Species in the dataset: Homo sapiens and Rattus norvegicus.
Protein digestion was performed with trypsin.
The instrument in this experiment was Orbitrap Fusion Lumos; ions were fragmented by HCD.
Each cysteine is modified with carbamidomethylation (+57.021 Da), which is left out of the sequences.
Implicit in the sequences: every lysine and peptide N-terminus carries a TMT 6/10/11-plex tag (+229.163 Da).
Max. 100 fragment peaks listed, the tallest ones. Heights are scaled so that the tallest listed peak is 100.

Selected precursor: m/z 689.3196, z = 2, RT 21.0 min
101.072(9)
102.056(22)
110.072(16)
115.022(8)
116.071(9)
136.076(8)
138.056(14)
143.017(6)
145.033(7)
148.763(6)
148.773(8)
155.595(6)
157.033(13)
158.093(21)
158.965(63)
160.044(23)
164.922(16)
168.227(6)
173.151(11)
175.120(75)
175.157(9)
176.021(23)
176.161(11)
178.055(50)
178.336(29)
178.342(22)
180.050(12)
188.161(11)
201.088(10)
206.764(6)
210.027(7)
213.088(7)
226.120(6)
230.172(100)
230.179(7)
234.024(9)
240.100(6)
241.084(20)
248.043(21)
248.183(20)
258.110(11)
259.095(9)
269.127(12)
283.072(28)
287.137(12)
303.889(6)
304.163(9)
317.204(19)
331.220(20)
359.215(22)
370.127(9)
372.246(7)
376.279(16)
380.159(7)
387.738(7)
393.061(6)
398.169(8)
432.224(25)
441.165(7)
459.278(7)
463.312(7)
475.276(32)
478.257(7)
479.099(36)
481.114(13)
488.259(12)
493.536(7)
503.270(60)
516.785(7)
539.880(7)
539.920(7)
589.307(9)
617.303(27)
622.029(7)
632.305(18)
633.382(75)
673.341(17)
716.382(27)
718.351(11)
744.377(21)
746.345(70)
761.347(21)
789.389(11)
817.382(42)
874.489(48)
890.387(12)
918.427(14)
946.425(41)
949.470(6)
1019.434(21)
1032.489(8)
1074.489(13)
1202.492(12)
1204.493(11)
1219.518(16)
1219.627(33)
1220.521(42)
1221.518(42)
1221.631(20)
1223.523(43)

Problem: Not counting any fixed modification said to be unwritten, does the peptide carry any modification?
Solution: No, nothing to report.

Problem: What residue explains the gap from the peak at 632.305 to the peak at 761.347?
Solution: Gap 129.042: glutamate (E), residue mass 129.043.

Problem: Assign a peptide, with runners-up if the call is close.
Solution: EEEEAEQER
Posterior probability: 0.99

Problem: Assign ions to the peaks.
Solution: 101.072: Imm-Q; 102.056: Imm-E; 158.093: y1-NH3; 175.120: y1; 230.172: intact tag; 287.137: y2-NH3; 304.163: y2; 331.220: a1; 359.215: b1; 432.224: y3; 488.259: b2; 589.307: a3; 617.303: b3; 632.305: y5; 718.351: a4; 746.345: b4; 761.347: y6; 789.389: a5; 817.382: b5; 890.387: y7; 918.427: a6; 946.425: b6; 1019.434: y8; 1074.489: b7

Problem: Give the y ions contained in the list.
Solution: y1, y2, y3, y5, y6, y7 and y8.